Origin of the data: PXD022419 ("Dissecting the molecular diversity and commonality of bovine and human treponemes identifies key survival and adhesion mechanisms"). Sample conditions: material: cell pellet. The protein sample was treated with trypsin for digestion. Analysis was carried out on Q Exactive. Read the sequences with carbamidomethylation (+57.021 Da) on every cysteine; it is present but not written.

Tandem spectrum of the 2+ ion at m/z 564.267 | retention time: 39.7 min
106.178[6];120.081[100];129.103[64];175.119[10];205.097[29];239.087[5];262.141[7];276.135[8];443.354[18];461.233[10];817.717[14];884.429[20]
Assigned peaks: y(2) +DK = 262.14; y(4) +AQ = 461.23; b(2) +FG = 205.10; b(3) +A = 276.14; y(1)-H2O = 129.10; F immonium = 120.08
Putative IDs:
  FGAMM[+15.9949]LAQDK (confidence 0.50)
  FGAM[+15.9949]MLAQDK (confidence 0.40)
The fragments leave the site open.
From protein: Phosphate acetyltransferase (HMPREF9195_00377, A0AA87NUD3)
Neutral mass: 1126.519 Da